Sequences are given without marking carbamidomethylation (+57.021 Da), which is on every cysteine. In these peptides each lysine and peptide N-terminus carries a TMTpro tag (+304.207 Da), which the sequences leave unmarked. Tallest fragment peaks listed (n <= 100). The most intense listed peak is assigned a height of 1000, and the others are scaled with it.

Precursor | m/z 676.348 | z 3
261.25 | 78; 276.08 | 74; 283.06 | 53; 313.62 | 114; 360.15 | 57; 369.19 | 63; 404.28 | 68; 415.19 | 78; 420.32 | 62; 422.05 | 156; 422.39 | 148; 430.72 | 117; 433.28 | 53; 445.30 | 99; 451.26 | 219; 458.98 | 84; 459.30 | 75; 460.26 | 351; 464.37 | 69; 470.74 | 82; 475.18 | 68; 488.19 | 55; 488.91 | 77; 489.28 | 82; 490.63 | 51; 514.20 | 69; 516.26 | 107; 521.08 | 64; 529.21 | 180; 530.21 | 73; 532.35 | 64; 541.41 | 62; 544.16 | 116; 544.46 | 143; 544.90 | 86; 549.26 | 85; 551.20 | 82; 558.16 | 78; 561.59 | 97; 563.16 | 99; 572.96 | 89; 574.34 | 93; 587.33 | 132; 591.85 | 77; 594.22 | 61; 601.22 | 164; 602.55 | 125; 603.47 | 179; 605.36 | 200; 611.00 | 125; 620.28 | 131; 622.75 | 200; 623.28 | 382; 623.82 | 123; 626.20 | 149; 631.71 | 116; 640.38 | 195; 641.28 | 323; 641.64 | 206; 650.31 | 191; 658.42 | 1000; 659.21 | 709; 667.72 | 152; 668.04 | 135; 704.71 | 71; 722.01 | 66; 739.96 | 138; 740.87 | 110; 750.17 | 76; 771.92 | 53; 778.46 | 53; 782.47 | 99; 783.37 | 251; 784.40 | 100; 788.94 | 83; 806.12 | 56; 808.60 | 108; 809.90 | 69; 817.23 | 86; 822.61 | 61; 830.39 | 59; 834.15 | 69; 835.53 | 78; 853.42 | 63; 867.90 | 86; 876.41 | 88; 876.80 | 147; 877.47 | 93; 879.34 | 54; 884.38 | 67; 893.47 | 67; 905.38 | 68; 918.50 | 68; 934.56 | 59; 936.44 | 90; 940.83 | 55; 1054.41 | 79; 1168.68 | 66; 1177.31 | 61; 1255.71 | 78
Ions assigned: 276.08: y2 +TR | 549.26: y5 +GTD | 620.28: y6 +A | 783.37: y7 +Y | 489.28: b2 +AL | 626.20: b3 +H | 313.62: b3++ | 430.72: b5++ +FS | 516.26: b7++ +NG | 544.90: b8++ +G | 623.28: b10++ +GV | 739.96: b12++ +YA | 876.80: b15++ +GTD | 475.18: y4-NH3 | 784.40: y7 13C
Best match: ALHFSNGGGVYAGTDTR
Probability correct: 99%
Close rivals: none
PTMs: only the fixed ones; Molecular formula: C82[13C]7H136N24[15N]2O28; Matched intensity: 17%; Cleavages seen: 9 of 16; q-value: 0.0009; Species: Streptomyces formicae; Neutral mass: 2026.022 Da; Order not shown by the fragments: A1-L2, F4-S5, N6-G7, G9-V10, G13-D15, T16-R17

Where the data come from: The specimen is from Streptomyces formicae. Experimental condition: material: whole-cell biomass; medium: SFM agar; time: 5 days growth. The digest was prepared with trypsin. Instrument: Orbitrap Eclipse (fragmentation by CID). Fragment tolerance: 0.5 m/z.